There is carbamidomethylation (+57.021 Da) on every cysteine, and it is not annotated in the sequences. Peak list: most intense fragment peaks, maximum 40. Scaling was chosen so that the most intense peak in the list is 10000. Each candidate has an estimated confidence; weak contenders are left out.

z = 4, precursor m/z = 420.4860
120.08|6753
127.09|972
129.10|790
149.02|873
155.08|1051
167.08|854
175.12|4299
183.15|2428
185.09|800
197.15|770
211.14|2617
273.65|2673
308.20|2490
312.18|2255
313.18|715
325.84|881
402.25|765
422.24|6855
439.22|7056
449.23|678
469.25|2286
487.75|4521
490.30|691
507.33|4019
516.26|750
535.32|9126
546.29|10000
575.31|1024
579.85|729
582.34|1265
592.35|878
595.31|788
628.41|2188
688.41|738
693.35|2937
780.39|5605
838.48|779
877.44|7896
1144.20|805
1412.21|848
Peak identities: y1 +R 175.12 | y2 +H 312.18 | y3 +H 449.23 | y4 +P 546.29 | y4^2+ 273.65 | y5 +F 693.35 | y6 +S 780.39 | y7 +P 877.44 | y7^2+ 439.22 | y8^2+ +P 487.75 | y9^2+ +G 516.26 | b2 +IP 211.14 | b3 +P 308.20 | b5 +LN 535.32 | b7-NH3 688.41 | a2 183.15 | a5 507.33 | GP-CO internal 127.09 | GP internal 155.08 | PS-H2O internal 167.08 | PS internal 185.09 | PPLN internal 422.24 | PPLNLG internal 592.35 | imm. F 120.08
Leading candidate: IPPLNLGPPSFPHHR
P(correct): 98%
Elemental formula: C79H119N23O18
Monoisotopic mass: 1677.9103 Da
Mass error: +2.7 ppm
Intensity explained: 84%
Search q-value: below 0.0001
Protein match: Mannosyl-oligosaccharide 1,2-alpha-mannosidase IB (Man1a2, P39098)
Protein positions: 14-28
Protein's organism: Mus musculus
Precursor neutral mass: 1677.915 Da
Residues whose order the peaks leave open: I1-P2, L4-N5

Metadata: The sample derives from Mus musculus. Lysis in 100 mM sodium carbonate; 20,000 g pellet as membrane fraction solubilised in RIPA; FASP digestion with trypsin/LysC; nano-LC C18 EASY-Spray column on Q Exactive, label-free (LFQ). Digestion enzyme: trypsin. Data were collected with HCD fragmentation on Q Exactive.